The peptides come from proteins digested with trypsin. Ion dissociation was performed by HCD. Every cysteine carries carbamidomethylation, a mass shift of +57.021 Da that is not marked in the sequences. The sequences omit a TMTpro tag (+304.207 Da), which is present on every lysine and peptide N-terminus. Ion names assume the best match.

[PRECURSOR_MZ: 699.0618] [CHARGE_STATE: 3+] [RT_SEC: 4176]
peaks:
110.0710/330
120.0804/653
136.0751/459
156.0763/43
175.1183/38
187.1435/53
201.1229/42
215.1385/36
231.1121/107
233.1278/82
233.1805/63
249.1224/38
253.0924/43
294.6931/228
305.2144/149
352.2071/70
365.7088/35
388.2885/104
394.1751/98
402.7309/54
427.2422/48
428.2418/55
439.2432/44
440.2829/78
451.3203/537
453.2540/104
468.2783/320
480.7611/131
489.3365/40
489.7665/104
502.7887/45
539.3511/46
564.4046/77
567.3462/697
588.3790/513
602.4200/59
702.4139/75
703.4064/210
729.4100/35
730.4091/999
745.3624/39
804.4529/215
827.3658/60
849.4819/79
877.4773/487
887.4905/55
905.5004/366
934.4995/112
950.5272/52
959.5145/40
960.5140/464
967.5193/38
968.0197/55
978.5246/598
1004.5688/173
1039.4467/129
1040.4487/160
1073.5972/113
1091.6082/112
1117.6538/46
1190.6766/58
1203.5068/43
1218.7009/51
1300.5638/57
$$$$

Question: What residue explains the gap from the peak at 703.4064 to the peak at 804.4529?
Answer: With a residue mass of 101.0477, threonine (T) matches the gap of 101.0465.

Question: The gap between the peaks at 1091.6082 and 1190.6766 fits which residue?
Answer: Spacing 99.0684 -> valine (V), residue mass 99.0684.

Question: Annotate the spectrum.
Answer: y1 +K (451.3203), y2 +H (588.3790), y2++ (294.6931), y3 +D (703.4064), y3++ (352.2071), y4 +T (804.4529), y4++ (402.7309), y5 +T (905.5004), y5++ (453.2540), y6 +V (1004.5688), y6++ (502.7887), y7 +I (1117.6538), y8 +T (1218.7009), b1 +Y (468.2783), b2 +V (567.3462), b3 +Y (730.4091), b4 +F (877.4773), b5 +T (978.5246), b6 +I (1091.6082), b7 +V (1190.6766), y5-H2O (887.4905), b5-H2O (960.5140), b6-H2O (1073.5972), a1 (440.2829), a2 (539.3511), a3 (702.4139), a4 (849.4819), a5 (950.5272), int. TI-CO (187.1435), int. VT (201.1229), int. TI (215.1385), int. FT-H2O (231.1121), int. FT (249.1224), int. DH (253.0924), imm(H) (110.0710), imm(F) (120.0804), imm(Y) (136.0751), cleaved tag (305.2144)

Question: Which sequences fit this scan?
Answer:
1. YVYFTIVTTDHK - 0.99

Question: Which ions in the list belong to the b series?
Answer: b1, b2, b3, b4, b5, b6 and b7.

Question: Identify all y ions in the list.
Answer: y1, y2, y3, y4, y5, y6, y7 and y8.